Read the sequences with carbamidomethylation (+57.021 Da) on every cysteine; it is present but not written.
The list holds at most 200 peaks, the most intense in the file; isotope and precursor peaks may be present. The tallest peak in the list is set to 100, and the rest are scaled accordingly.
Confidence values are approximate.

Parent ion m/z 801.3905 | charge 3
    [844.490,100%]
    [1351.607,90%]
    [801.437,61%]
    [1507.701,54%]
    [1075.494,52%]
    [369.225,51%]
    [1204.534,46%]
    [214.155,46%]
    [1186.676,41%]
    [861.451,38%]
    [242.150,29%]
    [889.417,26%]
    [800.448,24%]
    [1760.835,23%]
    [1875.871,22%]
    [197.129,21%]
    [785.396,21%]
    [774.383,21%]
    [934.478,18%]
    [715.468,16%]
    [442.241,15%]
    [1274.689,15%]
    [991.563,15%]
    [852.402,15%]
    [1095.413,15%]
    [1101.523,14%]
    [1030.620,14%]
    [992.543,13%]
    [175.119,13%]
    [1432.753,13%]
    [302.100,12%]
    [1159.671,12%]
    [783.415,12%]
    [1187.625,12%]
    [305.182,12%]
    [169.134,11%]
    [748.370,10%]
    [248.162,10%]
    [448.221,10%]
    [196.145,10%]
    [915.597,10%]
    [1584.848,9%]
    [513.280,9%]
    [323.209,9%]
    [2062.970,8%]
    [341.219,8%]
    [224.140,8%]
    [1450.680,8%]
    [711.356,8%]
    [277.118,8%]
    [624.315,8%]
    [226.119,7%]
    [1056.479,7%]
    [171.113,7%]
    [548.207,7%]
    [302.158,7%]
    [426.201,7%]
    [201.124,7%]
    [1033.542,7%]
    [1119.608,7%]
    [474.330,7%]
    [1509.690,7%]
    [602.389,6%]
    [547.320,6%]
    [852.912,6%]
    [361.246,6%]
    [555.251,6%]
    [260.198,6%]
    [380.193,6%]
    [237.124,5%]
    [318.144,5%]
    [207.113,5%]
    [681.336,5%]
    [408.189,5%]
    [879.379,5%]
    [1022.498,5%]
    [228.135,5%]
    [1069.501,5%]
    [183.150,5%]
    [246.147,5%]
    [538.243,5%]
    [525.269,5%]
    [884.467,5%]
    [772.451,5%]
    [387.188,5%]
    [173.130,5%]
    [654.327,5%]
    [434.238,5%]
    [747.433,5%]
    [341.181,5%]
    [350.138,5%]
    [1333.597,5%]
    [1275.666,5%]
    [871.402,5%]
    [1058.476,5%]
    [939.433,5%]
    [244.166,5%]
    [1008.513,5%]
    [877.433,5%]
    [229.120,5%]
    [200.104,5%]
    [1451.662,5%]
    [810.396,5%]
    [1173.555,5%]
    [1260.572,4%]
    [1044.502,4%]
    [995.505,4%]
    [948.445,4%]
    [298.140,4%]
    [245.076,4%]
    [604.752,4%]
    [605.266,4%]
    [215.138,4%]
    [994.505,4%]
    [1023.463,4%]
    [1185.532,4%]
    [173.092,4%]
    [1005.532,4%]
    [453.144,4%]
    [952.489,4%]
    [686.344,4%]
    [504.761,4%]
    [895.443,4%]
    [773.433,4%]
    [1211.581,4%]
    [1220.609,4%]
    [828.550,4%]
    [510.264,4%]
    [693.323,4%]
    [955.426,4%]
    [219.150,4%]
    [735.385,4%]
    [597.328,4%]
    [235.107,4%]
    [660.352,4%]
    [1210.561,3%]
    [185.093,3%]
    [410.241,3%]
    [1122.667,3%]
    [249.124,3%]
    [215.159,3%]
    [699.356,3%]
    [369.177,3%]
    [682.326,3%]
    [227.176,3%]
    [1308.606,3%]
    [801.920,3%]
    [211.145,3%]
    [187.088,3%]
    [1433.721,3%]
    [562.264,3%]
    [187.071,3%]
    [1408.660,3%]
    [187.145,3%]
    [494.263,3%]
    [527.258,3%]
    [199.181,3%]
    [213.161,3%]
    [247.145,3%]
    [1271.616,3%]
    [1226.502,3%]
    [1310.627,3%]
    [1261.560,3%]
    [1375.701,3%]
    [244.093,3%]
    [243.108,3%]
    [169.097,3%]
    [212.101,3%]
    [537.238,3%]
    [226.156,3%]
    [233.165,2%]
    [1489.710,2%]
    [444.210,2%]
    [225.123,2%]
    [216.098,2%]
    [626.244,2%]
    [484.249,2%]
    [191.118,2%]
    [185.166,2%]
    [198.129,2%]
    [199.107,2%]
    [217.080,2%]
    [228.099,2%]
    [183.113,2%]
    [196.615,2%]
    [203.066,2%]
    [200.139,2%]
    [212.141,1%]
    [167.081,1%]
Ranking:
1. QIVWN[Deamidated]GPVGVFEWDNFAHGTK | 98%
Calculated mass: 2401.1491 Da; Share of listed intensity explained: 38%; Cleavages seen: 17 of 20; Source protein: Phosphoglycerate kinase (pgk1, Q7ZV29); Species: Danio rerio; Observed mass: 2401.150 Da; Stretches of unproven order: Q1-I2, P7-V8, T20-K21
Explained peaks: internal PV-CO = 169.134 | internal IV-CO = 185.166 | internal PV = 197.129 | internal IV = 213.161 | a2 = 214.155 | a2 13C = 215.159 | internal VF-CO = 219.150 | b2-H2O = 224.140 | b2-NH3 = 225.123 | b2 = 242.150 | internal VF = 247.145 | y2 = 248.162 | internal FE-CO = 249.124 | internal FE = 277.118 | y3 = 305.182 | b3-H2O = 323.209 | b3 = 341.219 | internal N[Deamidated]GPV = 369.177 | y4 = 442.241 | b4-NH3 = 510.264 | y5 = 513.280 | y9²⁺ = 538.243 | internal VFEW = 562.264 | b5-H2O = 624.315 | y6 = 660.352 | b6-H2O = 681.336 | b6-NH3 = 682.326 | b6 = 699.356 | y7 = 774.383 | y15²⁺ = 852.402 | y8-H2O = 871.402 | y8 = 889.417 | b9-H2O = 934.478 | b9 = 952.489 | b10-H2O = 1033.542 | y9-NH3 = 1058.476 | b19-NH3²⁺ = 1069.501 | y9 = 1075.494 | y10 = 1204.534 | b12-NH3 = 1310.627 | y11-H2O = 1333.597 | y11 = 1351.607 | y12 = 1450.680 | y13 = 1507.701 | y16 = 1760.835 | y17 = 1875.871

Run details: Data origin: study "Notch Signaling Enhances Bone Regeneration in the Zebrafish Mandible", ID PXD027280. The sample material stems from Danio rerio. Homogenized mandible tissue protein (200 µg) digested by FASP with LysC and trypsin, C18 desalted; nanoUPLC 180 min reversed-phase gradient on Q Exactive HF, positive ESI, Top15 data-dependent HCD. Digestion was done with trypsin. MS used: Q Exactive HF. Where isotope peaks gave a fragment's charge, it was converted to its singly charged m/z.